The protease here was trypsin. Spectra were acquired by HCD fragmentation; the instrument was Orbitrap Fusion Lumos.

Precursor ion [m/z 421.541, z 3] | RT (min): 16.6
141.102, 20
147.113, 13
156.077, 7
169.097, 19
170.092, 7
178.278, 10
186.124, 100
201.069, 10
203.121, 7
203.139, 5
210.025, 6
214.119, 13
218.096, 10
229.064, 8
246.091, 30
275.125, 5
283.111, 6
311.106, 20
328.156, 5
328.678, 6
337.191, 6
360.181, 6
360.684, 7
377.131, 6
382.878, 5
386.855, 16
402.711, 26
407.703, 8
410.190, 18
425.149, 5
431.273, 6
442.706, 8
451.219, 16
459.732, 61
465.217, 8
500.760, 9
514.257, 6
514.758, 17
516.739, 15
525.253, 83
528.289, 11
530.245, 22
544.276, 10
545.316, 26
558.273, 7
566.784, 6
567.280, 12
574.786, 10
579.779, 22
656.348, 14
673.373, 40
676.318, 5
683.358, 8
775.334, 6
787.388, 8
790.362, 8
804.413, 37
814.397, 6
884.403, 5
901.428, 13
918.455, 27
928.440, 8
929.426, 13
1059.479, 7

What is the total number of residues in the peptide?
The peptide has 10 residues.

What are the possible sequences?
NVMNMQNRQK (high)

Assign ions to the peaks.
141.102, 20 none
147.113, 13 y1
156.077, 7 none
169.097, 19 none
170.092, 7 none
178.278, 10 none
186.124, 100 a2
201.069, 10 none
203.121, 7 none
203.139, 5 none
210.025, 6 none
214.119, 13 b2
218.096, 10 int MN-CO
229.064, 8 none
246.091, 30 int MN
275.125, 5 none
283.111, 6 none
311.106, 20 none
328.156, 5 none
328.678, 6 y5-NH3++
337.191, 6 y5++
360.181, 6 none
360.684, 7 none
377.131, 6 int MNM
382.878, 5 none
386.855, 16 none
402.711, 26 y6++
407.703, 8 none
410.190, 18 none
425.149, 5 none
431.273, 6 y3
442.706, 8 none
451.219, 16 y7-NH3++
459.732, 61 y7++
465.217, 8 none
500.760, 9 none
514.257, 6 none
514.758, 17 none
516.739, 15 y8-NH3++
525.253, 83 y8++
528.289, 11 y4-NH3
530.245, 22 none
544.276, 10 none
545.316, 26 y4
558.273, 7 none
566.784, 6 none
567.280, 12 none
574.786, 10 y9++
579.779, 22 none
656.348, 14 y5-NH3
673.373, 40 y5
676.318, 5 none
683.358, 8 none
775.334, 6 none
787.388, 8 y6-NH3
790.362, 8 none
804.413, 37 y6
814.397, 6 none
884.403, 5 none
901.428, 13 y7-NH3
918.455, 27 y7
928.440, 8 none
929.426, 13 none
1059.479, 7 none

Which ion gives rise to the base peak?
That's a2 at m/z 186.124, in other words the first 2 residues (NV), charge 1+, minus CO.

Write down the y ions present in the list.
y1, y3, y4, y5, y6, y7, y8 and y9.

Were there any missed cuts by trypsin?
After R8; 1 in total.

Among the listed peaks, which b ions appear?
b2.